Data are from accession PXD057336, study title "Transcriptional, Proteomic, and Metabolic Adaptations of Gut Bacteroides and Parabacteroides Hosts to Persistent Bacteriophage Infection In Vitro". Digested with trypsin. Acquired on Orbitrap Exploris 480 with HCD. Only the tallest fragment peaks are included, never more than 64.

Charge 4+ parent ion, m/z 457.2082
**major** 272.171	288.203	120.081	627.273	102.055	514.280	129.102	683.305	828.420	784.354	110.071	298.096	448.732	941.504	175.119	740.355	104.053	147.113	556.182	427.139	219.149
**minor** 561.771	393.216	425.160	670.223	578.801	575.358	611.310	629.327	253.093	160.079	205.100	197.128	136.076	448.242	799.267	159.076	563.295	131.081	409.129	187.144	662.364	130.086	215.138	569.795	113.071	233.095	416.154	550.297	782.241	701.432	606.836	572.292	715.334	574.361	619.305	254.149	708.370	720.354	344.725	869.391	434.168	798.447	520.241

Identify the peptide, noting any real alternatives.
- HC(+57.02)EENEIERPEDLR, 99%

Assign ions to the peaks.
175.119,y(1)
288.203,y(2)
629.327,y(5)
393.216,y(6)(2+)
514.280,y(8)(2+)
578.801,y(9)(2+)
298.096,b(2)
427.139,b(3)
556.182,b(4)
670.223,b(5)
799.267,b(6)
611.310,y(5)-H2O
448.732,y(7)-H2O(2+)
569.795,y(9)-H2O(2+)
409.129,b(3)-H2O
782.241,b(6)-NH3
102.055,imm. E
110.071,imm. H